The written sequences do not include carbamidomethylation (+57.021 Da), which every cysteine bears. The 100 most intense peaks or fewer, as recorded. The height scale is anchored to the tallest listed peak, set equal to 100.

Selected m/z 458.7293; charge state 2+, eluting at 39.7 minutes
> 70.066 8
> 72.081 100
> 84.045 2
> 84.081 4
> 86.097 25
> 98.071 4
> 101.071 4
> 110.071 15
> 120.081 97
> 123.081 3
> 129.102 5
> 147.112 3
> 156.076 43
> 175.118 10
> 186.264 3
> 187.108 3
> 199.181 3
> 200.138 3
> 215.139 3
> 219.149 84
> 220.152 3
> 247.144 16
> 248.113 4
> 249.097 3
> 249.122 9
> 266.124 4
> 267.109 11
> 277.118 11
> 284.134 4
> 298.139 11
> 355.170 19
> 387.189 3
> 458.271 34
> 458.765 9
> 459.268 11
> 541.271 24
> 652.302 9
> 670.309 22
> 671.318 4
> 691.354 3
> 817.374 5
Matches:
1) VFESVAQH - 99%
Formula: C41H61N11O13 | Precursor error: -1.1 ppm | Explained intensity: 77% | Bonds covered: 6 of 7 | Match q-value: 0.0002 | From protein: 3-phosphoshikimate 1-carboxyvinyltransferase (CHLRE_03g181300v5, A8JH48) | Position in protein: 505-512 | Taxon: Chlamydomonas reinhardtii | Neutral mass: 915.444 Da
Fragment annotation: imm. V = 72.081, imm. E-H2O = 84.045, imm. Q = 101.071, imm. H = 110.071, imm. F = 120.081, y1 = 156.076, internal SV = 187.108, a2 = 219.149, a2 isotope = 220.152, b2 = 247.144, internal FE-CO = 249.122, y2-H2O = 266.124, y2-NH3 = 267.109, internal FE = 277.118, y2 = 284.134, y3 = 355.170, internal ESVA = 387.189, y5 = 541.271, y6-H2O = 652.302, y6 = 670.309, y6 isotope = 671.318, y7 = 817.374

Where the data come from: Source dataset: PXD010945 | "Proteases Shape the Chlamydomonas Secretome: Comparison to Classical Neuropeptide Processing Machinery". Biological source: Chlamydomonas reinhardtii. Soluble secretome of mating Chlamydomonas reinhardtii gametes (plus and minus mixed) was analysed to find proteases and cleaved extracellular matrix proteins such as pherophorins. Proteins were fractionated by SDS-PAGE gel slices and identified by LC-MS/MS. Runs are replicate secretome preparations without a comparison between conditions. The sample: material: soluble secretome of mating gametes; extract: SDS-PAGE gel slice, tryptic digest. Enzyme used for proteolysis: trypsin. Instrument = Orbitrap Fusion.